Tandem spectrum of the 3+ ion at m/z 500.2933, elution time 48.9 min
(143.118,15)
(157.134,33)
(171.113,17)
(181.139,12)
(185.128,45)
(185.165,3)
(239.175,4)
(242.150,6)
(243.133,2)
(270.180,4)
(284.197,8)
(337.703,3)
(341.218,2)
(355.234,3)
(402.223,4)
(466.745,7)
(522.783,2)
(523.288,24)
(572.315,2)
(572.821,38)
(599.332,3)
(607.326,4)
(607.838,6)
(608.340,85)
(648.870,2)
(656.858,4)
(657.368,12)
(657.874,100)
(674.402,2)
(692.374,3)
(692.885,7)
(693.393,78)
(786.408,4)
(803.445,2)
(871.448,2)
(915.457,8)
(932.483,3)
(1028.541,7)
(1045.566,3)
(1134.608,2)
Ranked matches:
1. IAVAVLEEITRER (secure)
Modified residues: none
Formula: C65H115N19O21
Precursor mass error: +4.4 ppm
Cleavages seen: 8 of 12
Source protein: RANBP2-like and GRIP domain-containing protein 8 (RGPD8, O14715)
Position in protein: 1491-1503
Matched peaks:
(143.118,15) "internal-AV-CO"
(157.134,33) "a2"
(171.113,17) "internal-AV"
(181.139,12) "unassigned"
(185.128,45) "b2"
(185.165,3) "unassigned"
(239.175,4) "unassigned"
(242.150,6) "internal-AVA"
(243.133,2) "internal-LE"
(270.180,4) "internal-VAV"
(284.197,8) "b3"
(337.703,3) "y5 2+"
(341.218,2) "internal-AVAV"
(355.234,3) "b4"
(402.223,4) "y6 2+"
(466.745,7) "y7 2+"
(522.783,2) "unassigned"
(523.288,24) "y8 2+"
(572.315,2) "unassigned"
(572.821,38) "y9 2+"
(599.332,3) "y10-H2O 2+"
(607.326,4) "unassigned"
(607.838,6) "unassigned"
(608.340,85) "y10 2+"
(648.870,2) "y11-H2O 2+"
(656.858,4) "unassigned"
(657.368,12) "y5-NH3"
(657.874,100) "y11 2+"
(674.402,2) "y5"
(692.374,3) "unassigned"
(692.885,7) "unassigned"
(693.393,78) "y12 2+"
(786.408,4) "y6-NH3"
(803.445,2) "y6"
(871.448,2) "unassigned"
(915.457,8) "y7-NH3"
(932.483,3) "y7"
(1028.541,7) "y8-NH3"
(1045.566,3) "y8"
(1134.608,2) "unassigned"

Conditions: Sample origin: Homo sapiens. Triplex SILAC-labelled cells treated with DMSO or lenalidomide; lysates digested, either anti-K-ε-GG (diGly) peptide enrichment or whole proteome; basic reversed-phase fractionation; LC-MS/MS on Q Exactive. Protease used: trypsin. Fragmentation was done with HCD.